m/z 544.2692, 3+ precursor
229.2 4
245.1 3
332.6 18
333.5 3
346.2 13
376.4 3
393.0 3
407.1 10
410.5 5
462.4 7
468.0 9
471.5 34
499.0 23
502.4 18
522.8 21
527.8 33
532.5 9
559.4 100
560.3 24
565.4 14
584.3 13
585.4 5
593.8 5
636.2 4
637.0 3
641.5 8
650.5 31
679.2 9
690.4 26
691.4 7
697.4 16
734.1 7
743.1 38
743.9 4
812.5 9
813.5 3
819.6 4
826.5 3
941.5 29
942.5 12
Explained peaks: y6+ at 559.4; b14++ at 743.1; b8++ at 471.5; b9-H2O++ at 527.8; b12++ at 650.5; b8+ at 941.5; y7+ at 690.4; y6+ iso1 at 560.3; y5+ at 502.4; b6+ at 697.4; b10++ at 565.4; b5+ at 584.3; y7++ at 346.2; b8+ iso1 at 942.5; b7++ at 407.1; y9++ at 468.0; b13++ at 679.2; b7+ at 812.5; b12-H2O++ at 641.5; y7+ iso1 at 691.4; b8-H2O++ at 462.4; b5+ iso1 at 585.4; b11++ at 593.8; y8++ at 410.5; y8+ at 819.6; b7+ iso1 at 813.5
Top candidate: THTLMLDEMGGIGQK (near certain)
Chemical formula: C68H115N19O23S2; Bonds covered: 10 of 14; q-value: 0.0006; Species: Synechocystis sp.; Order taken from the database: T1-M5

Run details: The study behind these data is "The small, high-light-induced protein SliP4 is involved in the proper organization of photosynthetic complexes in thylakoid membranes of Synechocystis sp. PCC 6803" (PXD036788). Source organism: Synechocystis sp. PCC 6803. Peptides were generated by digestion with trypsin. Spectra from LTQ Orbitrap Velos. Fragment masses are of low resolution, good to about 0.5 m/z.